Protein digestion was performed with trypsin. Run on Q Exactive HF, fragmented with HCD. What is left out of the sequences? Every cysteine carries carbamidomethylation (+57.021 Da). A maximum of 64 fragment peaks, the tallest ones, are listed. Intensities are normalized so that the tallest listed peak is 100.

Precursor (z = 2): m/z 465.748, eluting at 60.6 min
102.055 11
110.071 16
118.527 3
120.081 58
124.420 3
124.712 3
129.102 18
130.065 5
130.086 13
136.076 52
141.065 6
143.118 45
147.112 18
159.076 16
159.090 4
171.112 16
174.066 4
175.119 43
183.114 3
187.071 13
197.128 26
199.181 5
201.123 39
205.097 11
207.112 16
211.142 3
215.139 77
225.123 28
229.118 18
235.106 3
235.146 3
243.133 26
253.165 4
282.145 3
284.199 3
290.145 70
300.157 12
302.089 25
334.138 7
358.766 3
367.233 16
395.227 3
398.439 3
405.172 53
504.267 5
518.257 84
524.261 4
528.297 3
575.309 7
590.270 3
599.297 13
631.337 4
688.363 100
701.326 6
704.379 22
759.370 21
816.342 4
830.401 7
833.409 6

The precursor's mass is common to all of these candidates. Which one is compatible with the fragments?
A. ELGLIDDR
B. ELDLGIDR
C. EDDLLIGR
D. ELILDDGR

Answer: A
Count the b and y ions that match: 8 for A, 4 for B, 1 for C and 3 for D.

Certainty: 99%
Annotation: 175.119 y1, 290.145 y2, 405.172 y3, 518.257 y4, 631.337 y5, 688.363 y6, 243.133 b2, 300.157 b3, 225.123 b2-H2O, 282.145 b3-H2O, 395.227 b4-H2O, 102.055 a1, 215.139 a2, 143.118 internal LG-CO, 171.112 internal LG, 201.123 internal ID-CO, 229.118 internal ID, 284.199 internal LGL